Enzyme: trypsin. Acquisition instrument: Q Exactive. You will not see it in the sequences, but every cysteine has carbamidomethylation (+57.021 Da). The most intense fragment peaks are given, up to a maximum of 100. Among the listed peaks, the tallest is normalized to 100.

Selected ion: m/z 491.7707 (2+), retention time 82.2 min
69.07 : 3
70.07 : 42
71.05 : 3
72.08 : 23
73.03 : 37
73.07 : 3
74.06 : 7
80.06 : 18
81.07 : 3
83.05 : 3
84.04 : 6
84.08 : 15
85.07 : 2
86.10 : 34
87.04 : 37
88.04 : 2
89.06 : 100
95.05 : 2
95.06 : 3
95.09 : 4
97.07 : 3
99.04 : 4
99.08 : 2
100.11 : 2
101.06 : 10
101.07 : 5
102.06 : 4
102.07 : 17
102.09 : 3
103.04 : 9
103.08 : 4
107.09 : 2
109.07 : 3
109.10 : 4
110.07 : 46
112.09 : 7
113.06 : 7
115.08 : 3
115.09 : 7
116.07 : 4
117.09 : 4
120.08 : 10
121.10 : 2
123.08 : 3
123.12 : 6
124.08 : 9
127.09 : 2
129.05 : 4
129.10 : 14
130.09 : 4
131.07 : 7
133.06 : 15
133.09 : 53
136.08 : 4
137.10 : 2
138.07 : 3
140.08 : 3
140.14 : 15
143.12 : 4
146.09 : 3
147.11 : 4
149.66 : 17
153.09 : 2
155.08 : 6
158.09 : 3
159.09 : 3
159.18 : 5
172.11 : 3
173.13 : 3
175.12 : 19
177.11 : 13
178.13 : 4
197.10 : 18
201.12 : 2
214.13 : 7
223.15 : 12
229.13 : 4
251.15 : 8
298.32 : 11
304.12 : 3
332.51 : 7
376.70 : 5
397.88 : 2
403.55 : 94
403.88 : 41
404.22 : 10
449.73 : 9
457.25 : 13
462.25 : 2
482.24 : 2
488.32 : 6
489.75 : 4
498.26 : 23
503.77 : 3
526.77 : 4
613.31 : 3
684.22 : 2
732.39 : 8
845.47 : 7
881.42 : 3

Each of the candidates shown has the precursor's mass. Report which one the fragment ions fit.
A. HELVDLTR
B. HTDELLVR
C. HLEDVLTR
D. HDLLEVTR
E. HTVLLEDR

C fits best. b and y ion matches: 2 for A, 2 for B, 5 for C, 2 for D and 2 for E.

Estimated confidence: 0.95
Annotation:
ion	m/z
y1	175.12
y4	488.32
y6	732.39
y7	845.47
b2	251.15
y1-17	158.09
a2	223.15
imm. V	72.08
imm. T	74.06
imm. E-18	84.04
imm. L/I	86.10
imm. D	88.04
imm. E	102.06
imm. H	110.07
imm. R-17	112.09